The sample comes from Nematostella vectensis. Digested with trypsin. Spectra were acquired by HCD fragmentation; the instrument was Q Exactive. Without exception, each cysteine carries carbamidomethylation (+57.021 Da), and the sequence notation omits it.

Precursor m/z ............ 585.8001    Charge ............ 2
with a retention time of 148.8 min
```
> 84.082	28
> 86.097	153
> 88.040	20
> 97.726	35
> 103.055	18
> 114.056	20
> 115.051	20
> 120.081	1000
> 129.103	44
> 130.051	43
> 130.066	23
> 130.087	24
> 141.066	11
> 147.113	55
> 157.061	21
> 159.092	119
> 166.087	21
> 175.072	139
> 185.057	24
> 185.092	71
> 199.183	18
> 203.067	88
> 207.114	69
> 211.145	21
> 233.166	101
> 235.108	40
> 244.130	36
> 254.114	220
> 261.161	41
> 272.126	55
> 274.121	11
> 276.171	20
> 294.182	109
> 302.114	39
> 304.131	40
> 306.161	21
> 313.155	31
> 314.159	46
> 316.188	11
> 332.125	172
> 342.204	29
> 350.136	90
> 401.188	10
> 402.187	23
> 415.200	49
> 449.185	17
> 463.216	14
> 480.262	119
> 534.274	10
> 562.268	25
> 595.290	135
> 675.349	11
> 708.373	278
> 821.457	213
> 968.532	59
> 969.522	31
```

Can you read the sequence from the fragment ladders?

From precursor m/z 585.8001 and charge 2+, the neutral mass comes to 1169.586 Da.

y series (read from the C-terminus; start 19.018, water plus a proton):
y1 147.113: +128.095 = K
y2 294.182: +147.069 = F
y3 480.262: +186.080 = W
y4 595.290: +115.028 = D
y5 708.373: +113.083 = L/I
y6 821.457: +113.084 = L/I
y7 968.532: +147.075 = F
What remains between the final y ion and the whole peptide (MH+)? 202.06 = a gap that could be A + M, or D + S

The b series is read from the N-terminus and starts from a proton (1.007):
b2 203.067: +202.060 = a gap that could be A + M, or D + S
b3 350.136: +147.069 = F
b4 463.216: +113.080 = L/I

So far the sequence reads <gap 202.060>FLLDWFK, with masses in place of the unread parts. Any L could be I.

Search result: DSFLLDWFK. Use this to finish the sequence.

The gap of 202.060 is DS, calculated 202.059.
Calculated mass 1169.576 Da; observed 1169.586 Da.

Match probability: 0.99
Peak labels: immonium K-NH3 (84.08) | immonium L/I (86.10) | a(1) (88.04) | immonium F (120.08) | y(1)-H2O (129.10) | y(1)-NH3 (130.09) | y(1) (147.11) | immonium W (159.09) | a(2) (175.07) | b(2)-H2O (185.06) | b(2) (203.07) | internal-SF-CO (207.11) | internal-FL-CO (233.17) | internal-SF (235.11) | internal-FL (261.16) | internal-DW-CO (274.12) | y(2)-H2O (276.17) | y(2) (294.18) | internal-DW (302.11) | b(3)-H2O (332.13) | internal-LLD (342.20) | b(3) (350.14) | internal-LDW (415.20) | internal-DWF (449.19) | b(4) (463.22) | y(3) (480.26) | internal-LDWF (562.27) | y(4) (595.29) | y(5) (708.37) | y(6) (821.46) | y(7) (968.53)